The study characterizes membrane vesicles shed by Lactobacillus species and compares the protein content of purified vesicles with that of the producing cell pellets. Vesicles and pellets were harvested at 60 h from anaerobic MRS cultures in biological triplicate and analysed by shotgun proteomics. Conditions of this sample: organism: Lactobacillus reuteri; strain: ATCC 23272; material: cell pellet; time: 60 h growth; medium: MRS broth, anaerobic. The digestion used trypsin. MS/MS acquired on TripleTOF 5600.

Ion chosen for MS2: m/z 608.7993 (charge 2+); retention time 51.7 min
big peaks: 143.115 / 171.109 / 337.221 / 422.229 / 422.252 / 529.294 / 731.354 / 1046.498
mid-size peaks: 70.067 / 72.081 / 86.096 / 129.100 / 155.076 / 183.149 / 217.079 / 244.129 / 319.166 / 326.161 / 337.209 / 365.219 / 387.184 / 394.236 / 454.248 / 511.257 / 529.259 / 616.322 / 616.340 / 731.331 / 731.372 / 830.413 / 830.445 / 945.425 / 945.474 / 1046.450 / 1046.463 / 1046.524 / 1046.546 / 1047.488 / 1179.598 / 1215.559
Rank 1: AVTDVDSPIDGK [0.99]
Modified residues: none
Chemical formula: C51H85N13O21
Precursor mass error: -11.7 ppm
Backbone bonds with an ion: 7 of 11
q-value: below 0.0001
Observed mass: 1215.584 Da
Assignments:
319.166 y3
529.294 y5
616.322 y6
731.354 y7
830.413 y8
945.474 y9
1046.498 y10
171.109 b2
387.184 b4
129.100 y1-H2O
143.115 a2
217.079 int TD
70.067 P immonium
72.081 V immonium
86.096 L/I immonium
1047.488 y10 iso1